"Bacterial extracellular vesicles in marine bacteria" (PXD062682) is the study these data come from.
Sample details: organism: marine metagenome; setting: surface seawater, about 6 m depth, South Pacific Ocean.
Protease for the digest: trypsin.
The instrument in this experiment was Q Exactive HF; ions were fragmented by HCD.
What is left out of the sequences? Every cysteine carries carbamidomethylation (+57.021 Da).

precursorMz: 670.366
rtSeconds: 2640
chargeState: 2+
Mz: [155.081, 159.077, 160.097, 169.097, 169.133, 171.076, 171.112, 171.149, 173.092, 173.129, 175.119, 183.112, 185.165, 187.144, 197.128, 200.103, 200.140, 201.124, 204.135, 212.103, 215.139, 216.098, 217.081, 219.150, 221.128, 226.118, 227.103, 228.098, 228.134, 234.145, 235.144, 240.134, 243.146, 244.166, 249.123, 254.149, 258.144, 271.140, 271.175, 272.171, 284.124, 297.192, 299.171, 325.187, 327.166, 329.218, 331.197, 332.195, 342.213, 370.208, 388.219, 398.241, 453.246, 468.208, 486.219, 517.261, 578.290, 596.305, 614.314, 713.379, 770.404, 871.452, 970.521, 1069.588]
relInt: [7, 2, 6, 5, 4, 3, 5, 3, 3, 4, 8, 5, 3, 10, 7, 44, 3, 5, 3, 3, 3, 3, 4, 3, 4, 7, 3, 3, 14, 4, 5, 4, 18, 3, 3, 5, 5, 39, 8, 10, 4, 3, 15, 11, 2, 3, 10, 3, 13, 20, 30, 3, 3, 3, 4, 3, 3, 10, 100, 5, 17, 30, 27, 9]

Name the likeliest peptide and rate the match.
AAGAVVTGVPEGPSK (prob. 99%)

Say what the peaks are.
m/z 614.314: y6
m/z 200.103: b3
m/z 271.140: b4
m/z 388.219: y4
m/z 871.452: y9
m/z 970.521: y10
m/z 370.208: b5
m/z 243.146: a4
m/z 770.404: y8
m/z 299.171: AGAV internal
m/z 228.134: GAV internal
m/z 342.213: a5
m/z 596.305: y6-18
m/z 331.197: y3
m/z 1069.588: y11
m/z 197.128: VP internal
m/z 155.081: GP internal
m/z 201.124: VT internal
m/z 254.149: GVP internal
m/z 171.112: AV internal
m/z 183.112: VT-18 internal
m/z 713.379: y7
m/z 258.144: VTG internal
m/z 284.124: PEG internal
m/z 173.129: VT-28 internal
m/z 234.145: y2
m/z 240.134: VTG-18 internal
m/z 169.133: VP-28 internal
m/z 227.103: PE internal
m/z 468.208: PEGPS internal
m/z 517.261: y5
m/z 159.077: TG internal